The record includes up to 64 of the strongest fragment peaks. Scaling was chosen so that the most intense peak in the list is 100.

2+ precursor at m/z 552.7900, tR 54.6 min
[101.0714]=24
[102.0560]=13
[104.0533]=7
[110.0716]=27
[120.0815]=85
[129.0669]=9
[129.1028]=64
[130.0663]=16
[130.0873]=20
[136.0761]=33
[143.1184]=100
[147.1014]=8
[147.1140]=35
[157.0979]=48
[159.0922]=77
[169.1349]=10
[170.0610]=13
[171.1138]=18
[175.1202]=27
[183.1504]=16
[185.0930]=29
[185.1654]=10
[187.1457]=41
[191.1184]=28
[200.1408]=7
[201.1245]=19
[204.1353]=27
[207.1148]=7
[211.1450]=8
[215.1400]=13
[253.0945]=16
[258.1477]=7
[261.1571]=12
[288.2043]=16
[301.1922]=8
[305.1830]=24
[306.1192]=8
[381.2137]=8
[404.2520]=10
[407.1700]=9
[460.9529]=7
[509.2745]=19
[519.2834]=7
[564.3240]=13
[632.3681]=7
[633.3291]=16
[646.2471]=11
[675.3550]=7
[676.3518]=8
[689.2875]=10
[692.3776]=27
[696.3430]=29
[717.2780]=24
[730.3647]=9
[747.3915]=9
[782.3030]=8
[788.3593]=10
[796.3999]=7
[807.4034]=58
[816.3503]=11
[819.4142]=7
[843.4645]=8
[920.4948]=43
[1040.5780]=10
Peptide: SPLDQFEIR [99%]
Mods: none
Elemental formula: C49H77N13O16
Error: +3.9 ppm
Matched intensity: 30%
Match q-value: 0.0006
Neutral mass: 1103.565 Da
Specificity: one end was not made by the enzyme
Annotated peaks: y1 = 175.1202 | y2 = 288.2043 | y5 = 692.3776 | y6 = 807.4034 | y7 = 920.4948 | y8^2 = 509.2745 | b2 = 185.0930 | y5-NH3 = 675.3550 | a2 = 157.0979 | immonium Q = 101.0714 | immonium E = 102.0560 | immonium F = 120.0815

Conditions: Sample from Saccharomyces cerevisiae. The study screens AMPylated (and phosphorylated) proteins in yeast mitochondria from wild-type cells and cells lacking the SelO-family AMPylase Fmp40. Percoll-purified mitochondria from both strains were analysed label-free, alongside Trx3-myc pull-downs from both backgrounds. A role for Atp16 serine 29 modification in ATP synthase coupling was then tested with point mutants. Sample details: material: mitochondria; genotype: fmp40 deletion; method: Orbitrap Exploris 480, DDA positive mode. Enzymatic digestion was performed using trypsin. Fragmented using HCD.